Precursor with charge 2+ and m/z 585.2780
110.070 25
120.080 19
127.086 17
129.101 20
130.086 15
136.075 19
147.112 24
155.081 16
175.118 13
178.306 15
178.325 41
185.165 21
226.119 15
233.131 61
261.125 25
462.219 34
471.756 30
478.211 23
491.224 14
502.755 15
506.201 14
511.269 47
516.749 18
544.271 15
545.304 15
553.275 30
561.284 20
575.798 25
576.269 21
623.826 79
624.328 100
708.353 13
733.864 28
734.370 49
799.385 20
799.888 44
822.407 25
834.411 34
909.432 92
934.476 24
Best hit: M[Oxidation]LSNFVGEEK [very strong]
Modifications: oxidation on M1
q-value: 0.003
Observed mass: 1168.541 Da
Order not fixed by the main ion series: M1-L2, S3-N4, G7-E9
Peaks accounted for: 909.43 -> y8; 233.13 -> a2; 462.22 -> y4; 553.28 -> precursor-CH4SO++; 261.13 -> b2; 147.11 -> y1; 576.27 -> precursor-H2O++; 561.28 -> y5; 129.10 -> y1-H2O; 120.08 -> imm F; 130.09 -> y1-NH3; 502.76 -> y9-H2O++; 708.35 -> y6

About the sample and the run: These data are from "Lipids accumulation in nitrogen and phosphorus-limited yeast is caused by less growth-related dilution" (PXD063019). Species in the dataset: Yarrowia lipolytica and Rhodotorula toruloides. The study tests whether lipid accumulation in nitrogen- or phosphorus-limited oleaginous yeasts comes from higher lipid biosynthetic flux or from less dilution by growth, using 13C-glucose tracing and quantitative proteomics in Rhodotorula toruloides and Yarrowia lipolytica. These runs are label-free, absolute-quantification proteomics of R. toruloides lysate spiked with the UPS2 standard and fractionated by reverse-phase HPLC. Conditions of this sample: strain: IFO0880; material: cells; method: label-free data-dependent acquisition, Orbitrap Fusion Lumos. The protein sample was treated with trypsin for digestion. Which fragmentation method? HCD.